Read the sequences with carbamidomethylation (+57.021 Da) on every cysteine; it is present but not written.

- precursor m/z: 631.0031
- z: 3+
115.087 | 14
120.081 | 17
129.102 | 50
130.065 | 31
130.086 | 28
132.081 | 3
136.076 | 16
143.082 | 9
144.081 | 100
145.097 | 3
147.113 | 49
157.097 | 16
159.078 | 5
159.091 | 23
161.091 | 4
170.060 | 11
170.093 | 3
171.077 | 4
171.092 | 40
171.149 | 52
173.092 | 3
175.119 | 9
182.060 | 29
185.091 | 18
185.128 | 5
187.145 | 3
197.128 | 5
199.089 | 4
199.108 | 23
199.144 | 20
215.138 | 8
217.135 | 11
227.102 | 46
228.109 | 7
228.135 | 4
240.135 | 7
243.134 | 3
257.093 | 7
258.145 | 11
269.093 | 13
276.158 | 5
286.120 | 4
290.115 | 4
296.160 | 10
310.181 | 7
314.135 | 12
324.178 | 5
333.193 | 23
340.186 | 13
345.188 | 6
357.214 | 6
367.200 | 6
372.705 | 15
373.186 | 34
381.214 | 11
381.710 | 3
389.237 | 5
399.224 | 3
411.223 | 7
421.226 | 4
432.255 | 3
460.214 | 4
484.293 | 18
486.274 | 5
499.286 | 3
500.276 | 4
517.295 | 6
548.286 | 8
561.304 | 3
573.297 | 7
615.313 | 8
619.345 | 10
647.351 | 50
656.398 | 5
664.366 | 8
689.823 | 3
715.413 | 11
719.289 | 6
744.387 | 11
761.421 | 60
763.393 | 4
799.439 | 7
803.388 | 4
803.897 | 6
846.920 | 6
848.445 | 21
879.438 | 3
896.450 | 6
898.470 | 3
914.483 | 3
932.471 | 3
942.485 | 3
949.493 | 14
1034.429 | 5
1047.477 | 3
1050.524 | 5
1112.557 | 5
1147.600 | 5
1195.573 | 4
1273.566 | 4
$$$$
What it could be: {"VVERYPPTTSPFQIEK": 0.99}
Monoisotopic mass: 1889.9887 Da; Precursor mass error: -0.7 ppm; Intensity explained: 47%; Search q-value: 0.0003; From protein: Glutathione peroxidase (LOC100823240, I1H099); Neutral mass: 1889.987 Da
Assigned peaks: {"147.113": "y1+ +K", "276.158": "y2+ +E", "389.237": "y3+ +I", "517.295": "y4+ +Q", "664.366": "y5+ +F", "761.421": "y6+ +P", "381.214": "y6++", "848.445": "y7+ +S", "949.493": "y8+ +T", "1147.600": "y10+ +PT", "846.920": "y14++", "896.450": "y15++ +V", "199.144": "b2+ +VV", "484.293": "b4+ +ER", "647.351": "b5+ +Y", "324.178": "b5++", "372.705": "b6++ +P", "421.226": "b7++ +P", "129.102": "y1-H2O+", "130.086": "y1-NH3+", "258.145": "y2-H2O+", "499.286": "y4-H2O+", "500.276": "y4-NH3+", "744.387": "y6-NH3+", "932.471": "y8-NH3+", "310.181": "b3-H2O+", "1112.557": "b10-H2O+", "171.149": "a2+", "296.160": "internal PPT", "373.186": "internal PFQ", "486.274": "internal PFQI", "548.286": "internal VERY", "615.313": "internal PFQIE", "120.081": "immonium F", "136.076": "immonium Y"}

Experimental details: The material is from Brachypodium distachyon. Conditions of this sample: material: leaf; health: healthy; extract: co-immunoprecipitation eluate, in-gel trypsin digest. Digestion enzyme: trypsin. Mass spectrometer: Q Exactive HF. Fragment m/z values are singly charged equivalents where a charge could be assigned, and as recorded otherwise.